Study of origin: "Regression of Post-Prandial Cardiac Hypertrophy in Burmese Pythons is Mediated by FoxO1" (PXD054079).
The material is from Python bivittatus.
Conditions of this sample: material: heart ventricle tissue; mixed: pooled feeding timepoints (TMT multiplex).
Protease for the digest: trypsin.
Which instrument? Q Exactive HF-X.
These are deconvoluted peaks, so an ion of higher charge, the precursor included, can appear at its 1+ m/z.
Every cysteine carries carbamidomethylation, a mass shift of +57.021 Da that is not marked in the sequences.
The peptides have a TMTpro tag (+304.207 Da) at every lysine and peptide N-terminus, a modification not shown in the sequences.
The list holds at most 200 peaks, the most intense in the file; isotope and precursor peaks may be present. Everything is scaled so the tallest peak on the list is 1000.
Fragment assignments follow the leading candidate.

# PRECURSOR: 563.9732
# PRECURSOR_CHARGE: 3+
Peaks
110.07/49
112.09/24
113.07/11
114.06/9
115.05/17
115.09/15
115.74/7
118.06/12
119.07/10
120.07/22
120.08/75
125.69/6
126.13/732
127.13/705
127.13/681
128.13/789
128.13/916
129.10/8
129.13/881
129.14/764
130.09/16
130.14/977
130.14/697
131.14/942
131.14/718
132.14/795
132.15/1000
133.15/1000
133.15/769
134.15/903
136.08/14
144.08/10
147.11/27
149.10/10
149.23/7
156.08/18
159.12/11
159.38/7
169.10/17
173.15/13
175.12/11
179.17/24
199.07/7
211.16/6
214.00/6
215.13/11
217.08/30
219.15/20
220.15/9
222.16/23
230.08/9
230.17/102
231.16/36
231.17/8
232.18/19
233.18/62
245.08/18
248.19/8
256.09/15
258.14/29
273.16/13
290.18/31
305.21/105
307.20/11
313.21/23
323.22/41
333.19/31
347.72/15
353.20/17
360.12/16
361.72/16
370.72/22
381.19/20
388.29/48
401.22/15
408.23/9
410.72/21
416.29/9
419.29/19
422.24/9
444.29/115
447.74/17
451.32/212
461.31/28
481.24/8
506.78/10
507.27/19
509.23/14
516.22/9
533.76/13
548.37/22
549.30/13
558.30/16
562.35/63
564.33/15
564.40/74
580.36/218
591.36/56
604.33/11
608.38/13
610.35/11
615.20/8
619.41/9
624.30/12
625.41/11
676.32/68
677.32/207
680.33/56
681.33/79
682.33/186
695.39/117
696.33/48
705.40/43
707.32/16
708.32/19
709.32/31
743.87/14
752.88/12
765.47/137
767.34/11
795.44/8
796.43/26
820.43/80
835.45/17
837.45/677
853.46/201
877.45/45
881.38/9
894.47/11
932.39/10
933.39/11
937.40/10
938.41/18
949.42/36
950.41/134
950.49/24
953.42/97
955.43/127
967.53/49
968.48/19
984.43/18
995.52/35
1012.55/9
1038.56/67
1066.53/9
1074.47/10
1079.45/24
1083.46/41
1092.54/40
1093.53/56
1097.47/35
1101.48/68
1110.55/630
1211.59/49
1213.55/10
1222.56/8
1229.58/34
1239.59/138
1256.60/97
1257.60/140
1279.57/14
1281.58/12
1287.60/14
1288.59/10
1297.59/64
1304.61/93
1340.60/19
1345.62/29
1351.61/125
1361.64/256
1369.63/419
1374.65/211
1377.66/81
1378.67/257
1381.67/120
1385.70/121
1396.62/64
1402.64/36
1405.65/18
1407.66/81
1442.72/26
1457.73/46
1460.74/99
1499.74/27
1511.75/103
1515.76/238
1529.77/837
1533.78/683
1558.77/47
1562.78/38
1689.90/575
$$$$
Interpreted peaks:
112.09	immonium R-NH3
120.08	immonium F
126.13	reporter ion
127.13	reporter ion
127.13	reporter ion
128.13	reporter ion
128.13	reporter ion
129.13	reporter ion
129.14	reporter ion
130.14	reporter ion
130.14	reporter ion
131.14	reporter ion
131.14	reporter ion
132.14	reporter ion
132.15	reporter ion
133.15	reporter ion
133.15	reporter ion
134.15	reporter ion
231.16	b1²⁺
305.21	intact tag
353.20	b3-NH3²⁺
361.72	b3²⁺
410.72	b4-NH3²⁺
447.74	b5²⁺
451.32	y1
461.31	b1
562.35	y2-H2O
580.36	y2
591.36	b2-NH3
608.38	b2
695.39	y3
705.40	b3-NH3
796.43	y4
820.43	b4-NH3
835.45	y5-H2O
837.45	b4
853.46	y5
877.45	b5-NH3
894.47	b5
967.53	a6
968.48	y6
995.52	b6
1092.54	b7-H2O
1093.53	b7-NH3
1110.55	b7
1211.59	y8-H2O
1222.56	b8-NH3
1239.59	b8
1689.90	precursor
Peptide: RFNDGTDEK [0.99]
Chemical formula: C60[13C]14H118N16[15N]4O24; Matched intensity: 69%; Bonds covered: 8 of 8; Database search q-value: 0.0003; Protein: ATP synthase subunit alpha (ATP5F1A, A0A9F2WLS9); Position in protein: 231-239; Precursor neutral mass: 1688.898 Da